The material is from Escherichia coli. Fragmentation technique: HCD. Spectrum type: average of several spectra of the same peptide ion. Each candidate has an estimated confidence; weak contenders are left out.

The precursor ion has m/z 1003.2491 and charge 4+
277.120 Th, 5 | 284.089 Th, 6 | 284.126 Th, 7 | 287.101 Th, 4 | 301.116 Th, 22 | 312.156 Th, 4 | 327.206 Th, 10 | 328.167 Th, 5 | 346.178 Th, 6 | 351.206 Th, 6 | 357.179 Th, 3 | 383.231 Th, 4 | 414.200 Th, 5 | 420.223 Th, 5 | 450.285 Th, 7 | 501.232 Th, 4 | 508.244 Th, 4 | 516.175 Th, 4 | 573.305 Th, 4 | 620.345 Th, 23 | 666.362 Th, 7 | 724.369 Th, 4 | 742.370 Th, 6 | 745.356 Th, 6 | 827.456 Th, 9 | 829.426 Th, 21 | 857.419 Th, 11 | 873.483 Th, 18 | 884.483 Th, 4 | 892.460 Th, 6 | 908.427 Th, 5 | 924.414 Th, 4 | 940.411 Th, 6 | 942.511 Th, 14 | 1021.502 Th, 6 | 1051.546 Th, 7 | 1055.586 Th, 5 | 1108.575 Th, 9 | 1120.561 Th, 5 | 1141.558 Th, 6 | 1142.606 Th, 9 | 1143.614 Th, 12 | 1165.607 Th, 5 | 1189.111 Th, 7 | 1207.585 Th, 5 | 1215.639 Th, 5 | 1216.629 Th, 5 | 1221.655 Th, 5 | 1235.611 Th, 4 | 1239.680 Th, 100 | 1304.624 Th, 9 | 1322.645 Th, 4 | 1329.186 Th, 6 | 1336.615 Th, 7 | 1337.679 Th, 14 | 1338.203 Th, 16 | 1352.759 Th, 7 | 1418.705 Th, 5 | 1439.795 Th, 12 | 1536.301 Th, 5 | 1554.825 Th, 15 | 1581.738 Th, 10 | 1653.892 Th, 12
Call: GNEISYFEPGLEPFTLNGDYIVDSLPSLIYTDFKR (confident)
PTMs: none
Calculated mass: 4008.9673 Da
Matched intensity: 59%
Bond coverage: 18 of 34
Protein: Sigma-E factor regulatory protein RseB (rseB, P0AFX9)
Stretches of unproven order: G1-E3, Y6-E8, P9-E12, P13-F14, T15-L16, G18-I21, P26-S27, T31-D32, F33-R35
Peak assignments:
y(10) 1239.68
y(10)++ 620.35
b(3) 301.12
y(6) 829.43
y(13) 1554.83
y(7) 942.51
y(14) 1653.89
y(12) 1439.80
y(14)++ 827.46
y(19)++ 1108.58
b(12) 1336.62
y(5) 666.36
y(3) 450.29
EPG internal 284.13
y(11) 1352.76
y(18)++ 1051.55
b(3)-NH3 284.09
PFT internal 346.18
y(23)-NH3++ 1329.19
b(8) 940.41
y(8) 1055.59
b(4) 414.20
PFT-H2O internal 328.17
y(21)++ 1215.64
FE internal 277.12
PFTLN internal 573.31
b(5) 501.23
NGD internal 287.10
NEI internal 357.18